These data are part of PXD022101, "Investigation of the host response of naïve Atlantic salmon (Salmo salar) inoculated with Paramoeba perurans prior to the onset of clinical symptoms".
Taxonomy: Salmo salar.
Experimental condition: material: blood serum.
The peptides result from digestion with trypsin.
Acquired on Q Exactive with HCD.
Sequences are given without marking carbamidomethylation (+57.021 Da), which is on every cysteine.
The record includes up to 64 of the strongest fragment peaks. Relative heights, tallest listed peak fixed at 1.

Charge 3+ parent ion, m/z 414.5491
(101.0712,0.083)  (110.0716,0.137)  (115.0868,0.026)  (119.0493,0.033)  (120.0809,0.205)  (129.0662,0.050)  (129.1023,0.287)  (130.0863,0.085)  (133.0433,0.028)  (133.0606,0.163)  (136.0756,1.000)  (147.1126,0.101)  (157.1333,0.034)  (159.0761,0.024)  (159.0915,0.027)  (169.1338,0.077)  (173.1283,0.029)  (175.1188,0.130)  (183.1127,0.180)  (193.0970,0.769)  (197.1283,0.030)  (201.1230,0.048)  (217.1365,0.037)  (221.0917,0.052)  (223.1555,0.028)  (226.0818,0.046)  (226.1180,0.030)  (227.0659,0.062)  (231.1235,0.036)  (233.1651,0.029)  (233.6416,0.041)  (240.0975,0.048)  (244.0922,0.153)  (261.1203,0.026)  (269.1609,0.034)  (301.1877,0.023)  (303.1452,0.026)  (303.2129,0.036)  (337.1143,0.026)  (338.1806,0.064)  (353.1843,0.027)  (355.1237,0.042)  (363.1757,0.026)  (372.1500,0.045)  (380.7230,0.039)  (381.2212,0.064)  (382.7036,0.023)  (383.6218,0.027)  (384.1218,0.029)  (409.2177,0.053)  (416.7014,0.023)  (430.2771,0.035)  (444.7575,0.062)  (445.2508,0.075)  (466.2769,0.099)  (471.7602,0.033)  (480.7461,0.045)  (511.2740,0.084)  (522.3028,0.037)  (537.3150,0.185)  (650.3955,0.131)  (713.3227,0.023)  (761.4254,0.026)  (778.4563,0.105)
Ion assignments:
147.11	y1
303.21	y2
466.28	y3
233.64	y3++
537.32	y4
269.16	y4++
650.40	y5
778.46	y6
511.27	y8++
221.09	b2
129.10	y1-H2O
130.09	y1-NH3
761.43	y6-NH3
381.22	y6-NH3++
445.25	y7-NH3++
193.10	a2
244.09	internal DQ
372.15	internal DQQ
101.07	Imm-Q
136.08	Imm-Y
Candidates:
#1 GYDQQLAYRK, probability 99%
Chemical formula: C55H84N16O17
Monoisotopic mass: 1240.6200 Da
Intensity explained: 61%
Organism: Salmo salar
Neutral mass: 1240.625 Da
Residues the ladder does not order: G1-Y2, D3-Q4